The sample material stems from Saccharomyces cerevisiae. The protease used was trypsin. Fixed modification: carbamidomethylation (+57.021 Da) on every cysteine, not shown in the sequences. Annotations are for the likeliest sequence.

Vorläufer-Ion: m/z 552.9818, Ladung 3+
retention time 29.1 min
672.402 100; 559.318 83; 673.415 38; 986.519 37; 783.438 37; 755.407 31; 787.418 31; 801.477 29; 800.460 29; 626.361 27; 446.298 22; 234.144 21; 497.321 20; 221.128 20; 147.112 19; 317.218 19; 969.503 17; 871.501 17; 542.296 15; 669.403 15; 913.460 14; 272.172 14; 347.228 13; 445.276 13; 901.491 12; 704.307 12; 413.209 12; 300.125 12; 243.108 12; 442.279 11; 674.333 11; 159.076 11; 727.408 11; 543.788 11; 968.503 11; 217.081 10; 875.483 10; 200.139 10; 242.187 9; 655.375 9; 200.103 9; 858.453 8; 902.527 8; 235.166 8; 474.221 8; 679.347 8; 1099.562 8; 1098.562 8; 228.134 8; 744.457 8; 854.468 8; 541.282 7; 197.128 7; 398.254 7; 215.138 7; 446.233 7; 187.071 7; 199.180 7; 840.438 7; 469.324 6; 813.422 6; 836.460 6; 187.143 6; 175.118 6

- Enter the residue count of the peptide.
  15 residues in total.

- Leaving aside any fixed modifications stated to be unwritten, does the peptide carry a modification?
  No modification to report.

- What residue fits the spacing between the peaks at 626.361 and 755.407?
  Gap: 129.046 | Match: glutamate (E) | Residue mass: 129.043

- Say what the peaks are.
  y1 = 147.112; y2 = 234.144; y3 = 347.228; y4 = 446.298; y6 = 673.415; y7 = 744.457; y8 = 801.477; y9 = 902.527; b3 = 398.254; b4 = 497.321; b5 = 626.361; b6 = 755.407; b8 = 913.460; b10 = 1098.562; y4-17(2+) = 215.138; a4 = 469.324; a6 = 727.408; internal GAN = 243.108; b10+i = 1099.562

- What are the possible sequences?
  LRQVEETGANIVLSK
Confidence: 99%
Looks chimeric with: LKSETIDAQINQGLK, 3+, precursor 553.31. Ions: b2 = 242.187; y3 = 317.218; y4 = 445.276; y5 = 559.318; y6 = 672.402; b7 = 787.418; y7 = 800.460; b8 = 858.453; y8 = 871.501; b9 = 986.519